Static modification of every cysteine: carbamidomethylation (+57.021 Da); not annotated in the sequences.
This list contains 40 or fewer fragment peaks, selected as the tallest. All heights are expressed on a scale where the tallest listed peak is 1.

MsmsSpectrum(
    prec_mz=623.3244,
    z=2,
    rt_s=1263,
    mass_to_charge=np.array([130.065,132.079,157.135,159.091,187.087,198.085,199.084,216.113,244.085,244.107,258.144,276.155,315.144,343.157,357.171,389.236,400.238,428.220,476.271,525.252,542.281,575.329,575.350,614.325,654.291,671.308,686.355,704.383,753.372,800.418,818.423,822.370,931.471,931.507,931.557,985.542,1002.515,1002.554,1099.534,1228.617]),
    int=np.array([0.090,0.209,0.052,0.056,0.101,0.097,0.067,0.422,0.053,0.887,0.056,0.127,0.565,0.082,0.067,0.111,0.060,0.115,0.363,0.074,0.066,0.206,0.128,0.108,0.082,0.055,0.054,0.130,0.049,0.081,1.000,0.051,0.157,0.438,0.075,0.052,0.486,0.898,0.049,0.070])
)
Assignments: [(818.423, "y7"), (1002.554, "y9"), (244.107, "b2"), (315.144, "b3"), (931.507, "y8"), (216.113, "a2"), (476.271, "y4"), (704.383, "y6"), (575.350, "y5"), (276.155, "y2"), (428.220, "b4"), (389.236, "y3"), (614.325, "prec-H2O^2"), (654.291, "b6-NH3"), (343.157, "int. NEV"), (800.418, "y7-H2O"), (525.252, "b5-NH3"), (357.171, "int. LNE"), (542.281, "b5"), (400.238, "a4"), (258.144, "y2-H2O"), (159.091, "imm(W)"), (671.308, "b6"), (686.355, "y6-H2O"), (1099.534, "b10"), (753.372, "b7-NH3")]
Possible identities:
  GWALNEVSLEK - 99%
Modified residues: none; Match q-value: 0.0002

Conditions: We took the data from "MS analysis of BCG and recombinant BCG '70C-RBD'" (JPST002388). Recorded for this sample: organism: Mycobacterium bovis BCG; medium: Sauton medium; extract: SDS-PAGE gel band, in-gel trypsin digest. Digestion enzyme: trypsin. Spectra from TripleTOF 5600.